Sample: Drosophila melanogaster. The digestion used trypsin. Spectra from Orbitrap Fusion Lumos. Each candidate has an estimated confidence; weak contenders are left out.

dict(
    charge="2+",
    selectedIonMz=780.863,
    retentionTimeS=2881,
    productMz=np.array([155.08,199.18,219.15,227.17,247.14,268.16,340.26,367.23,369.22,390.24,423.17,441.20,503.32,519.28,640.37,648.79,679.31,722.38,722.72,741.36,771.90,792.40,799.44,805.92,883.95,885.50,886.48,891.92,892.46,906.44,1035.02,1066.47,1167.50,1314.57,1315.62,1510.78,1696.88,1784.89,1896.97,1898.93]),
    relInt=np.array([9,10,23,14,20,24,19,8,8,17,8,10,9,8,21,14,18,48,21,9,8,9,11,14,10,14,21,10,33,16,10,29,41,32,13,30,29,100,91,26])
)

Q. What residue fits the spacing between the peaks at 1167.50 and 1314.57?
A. The step is 147.07; phenylalanine (F) has residue mass 147.07 and matches it.

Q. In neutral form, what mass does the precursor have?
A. By the relation M = (m/z − 1.00728) × 2, M is 1559.711 Da.

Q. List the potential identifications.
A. VFFTC[Carbamidomethyl]NIC[Carbamidomethyl]GESVK (0.98)

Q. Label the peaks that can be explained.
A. 219.15: a2 | 247.14: b2 | 519.28: y5 | 648.79: y11-H2O++ | 679.31: y6 | 792.40: y7 | 906.44: y8 | 1066.47: y9 | 1167.50: y10 | 1314.57: y11